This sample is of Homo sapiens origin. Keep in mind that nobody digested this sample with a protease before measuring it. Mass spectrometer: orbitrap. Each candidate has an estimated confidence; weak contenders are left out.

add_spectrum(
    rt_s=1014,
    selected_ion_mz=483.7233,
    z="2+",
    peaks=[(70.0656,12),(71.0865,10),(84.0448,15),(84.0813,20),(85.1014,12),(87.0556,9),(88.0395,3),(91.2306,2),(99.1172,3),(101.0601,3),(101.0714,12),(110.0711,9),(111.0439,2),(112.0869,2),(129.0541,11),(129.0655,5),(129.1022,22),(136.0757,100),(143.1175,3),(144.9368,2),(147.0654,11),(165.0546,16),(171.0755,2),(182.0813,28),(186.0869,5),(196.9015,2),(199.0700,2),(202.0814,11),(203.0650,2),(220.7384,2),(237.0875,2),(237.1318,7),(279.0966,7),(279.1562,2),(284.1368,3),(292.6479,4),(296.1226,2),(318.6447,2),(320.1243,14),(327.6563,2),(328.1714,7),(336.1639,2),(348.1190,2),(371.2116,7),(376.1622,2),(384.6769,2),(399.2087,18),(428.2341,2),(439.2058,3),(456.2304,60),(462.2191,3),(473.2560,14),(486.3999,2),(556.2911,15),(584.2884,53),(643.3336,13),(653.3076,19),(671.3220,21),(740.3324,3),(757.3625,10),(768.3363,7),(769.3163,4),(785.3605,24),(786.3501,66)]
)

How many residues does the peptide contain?
It has 9 residues.

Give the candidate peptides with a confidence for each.
RGNAGQSNY
Posterior probability: 99%

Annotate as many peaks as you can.
mz,ion
182.0813,y1
296.1226,y2
328.1714,b3
399.2087,b4
456.2304,b5
584.2884,b6
292.6479,b6(2+)
671.3220,b7
336.1639,b7(2+)
785.3605,b8
279.0966,y2-NH3
439.2058,b5-NH3
284.1368,b6-NH3(2+)
653.3076,b7-H2O
768.3363,b8-NH3
371.2116,a4
428.2341,a5
556.2911,a6
757.3625,a8
129.0655,internal AG
186.0869,internal NA
202.0814,internal SN
84.0448,immonium Q-NH3
87.0556,immonium N
101.0714,immonium Q
112.0869,immonium R-NH3
136.0757,immonium Y

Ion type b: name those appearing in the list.
b3, b4, b5, b6, b7 and b8.